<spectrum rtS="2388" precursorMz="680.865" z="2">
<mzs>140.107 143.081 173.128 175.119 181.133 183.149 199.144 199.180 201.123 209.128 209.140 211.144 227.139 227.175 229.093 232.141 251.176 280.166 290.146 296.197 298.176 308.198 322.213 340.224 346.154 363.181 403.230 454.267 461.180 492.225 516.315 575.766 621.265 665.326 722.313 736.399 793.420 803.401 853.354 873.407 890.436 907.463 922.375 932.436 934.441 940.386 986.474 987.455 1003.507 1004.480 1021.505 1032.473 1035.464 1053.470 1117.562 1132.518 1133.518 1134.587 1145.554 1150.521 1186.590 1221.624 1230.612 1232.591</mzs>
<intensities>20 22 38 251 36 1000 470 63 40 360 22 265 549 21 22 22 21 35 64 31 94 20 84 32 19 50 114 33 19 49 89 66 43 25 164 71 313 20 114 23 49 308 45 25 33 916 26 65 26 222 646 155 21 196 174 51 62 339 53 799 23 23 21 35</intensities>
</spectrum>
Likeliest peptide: (+26)-LSINNGGYILDR (confidence 85%)
Modified residues: an acetaldehyde adduct on the N-terminus | Intensity explained: 49% | From protein: RemA (remA, A5FLS4) | Precursor neutral mass: 1359.715 Da
Ions assigned: y(9) at 1021.505 | b(2) at 227.139 | a(2) at 199.144 | b(2)-H2O at 209.128 | y(10) at 1134.587 | y(7) at 793.420 | y(8) at 907.463 | y(1) at 175.119 | y(9)-NH3 at 1004.480 | y(10)-NH3 at 1117.562 | y(3) at 403.230 | y(4) at 516.315 | b(3)-H2O at 322.213 | y(6) at 736.399 | y(2) at 290.146 | int(IL-CO) at 199.180 | y(8)-NH3 at 890.436 | int(SI) at 201.123 | int(SI-CO) at 173.128 | b(4) at 454.267 | b(3) at 340.224 | b(7)-NH3 at 665.326 | y(11) at 1221.624 | int(NN) at 229.093 | int(IL) at 227.175 | b(1) at 140.107

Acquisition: Sample: Flavobacterium johnsoniae UW101. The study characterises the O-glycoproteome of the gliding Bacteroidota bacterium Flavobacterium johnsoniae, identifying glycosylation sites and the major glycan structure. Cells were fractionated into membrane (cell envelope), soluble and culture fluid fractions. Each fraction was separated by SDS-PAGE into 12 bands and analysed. Recorded for this sample: strain: UW101; extract: SDS-PAGE gel bands, trypsin digest. The proteins were cleaved with trypsin. Instrument used: Orbitrap Fusion Lumos.